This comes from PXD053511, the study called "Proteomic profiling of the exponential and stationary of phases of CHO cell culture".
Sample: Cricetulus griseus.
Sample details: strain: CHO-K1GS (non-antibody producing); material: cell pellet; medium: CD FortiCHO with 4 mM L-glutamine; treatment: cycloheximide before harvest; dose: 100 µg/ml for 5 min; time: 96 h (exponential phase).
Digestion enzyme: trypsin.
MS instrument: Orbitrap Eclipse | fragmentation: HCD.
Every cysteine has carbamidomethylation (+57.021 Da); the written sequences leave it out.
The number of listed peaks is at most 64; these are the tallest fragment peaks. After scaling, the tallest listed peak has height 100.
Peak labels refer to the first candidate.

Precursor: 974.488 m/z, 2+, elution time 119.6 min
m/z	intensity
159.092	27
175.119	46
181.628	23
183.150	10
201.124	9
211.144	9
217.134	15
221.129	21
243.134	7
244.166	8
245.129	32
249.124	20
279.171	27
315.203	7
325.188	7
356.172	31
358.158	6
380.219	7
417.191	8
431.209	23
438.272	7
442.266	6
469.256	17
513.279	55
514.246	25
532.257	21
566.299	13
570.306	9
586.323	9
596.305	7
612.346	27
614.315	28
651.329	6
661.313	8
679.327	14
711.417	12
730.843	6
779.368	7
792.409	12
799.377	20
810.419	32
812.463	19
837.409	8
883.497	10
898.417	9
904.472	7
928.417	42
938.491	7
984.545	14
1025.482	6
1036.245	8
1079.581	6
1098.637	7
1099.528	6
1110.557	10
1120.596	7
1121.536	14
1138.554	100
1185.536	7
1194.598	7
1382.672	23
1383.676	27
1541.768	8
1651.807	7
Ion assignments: y2 +FL 279.171 | y3 +T 380.219 | y4 +W 566.299 | y6 +PF 810.419 | b3 +AFH 356.172 | b4 +I 469.256 | b5 +T 570.306 | b7 +ND 799.377 | b8 +E 928.417 | b10 +PI 1138.554 | b12 +PF 1382.672 | y6-H2O 792.409 | b10-NH3 1121.536 | a10 1110.557 | internal PFW 431.209 | internal PFWT 532.257 | internal PFWTF 679.327 | immonium W 159.092 | b12 isotope 1383.676
First choice: AFHITNDEPIPFWTFL (0.99)
Mods: none | Elemental formula: C96H130N20O24 | Calculated mass: 1946.9567 Da | Explained intensity: 45% | Bonds covered: 9 of 15 | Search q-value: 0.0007 | Measured neutral mass: 1946.961 Da | Peptide ends: one end was not made by the enzyme | Order not shown by the fragments: A1-H3, N6-D7, P9-I10, P11-F12, F15-L16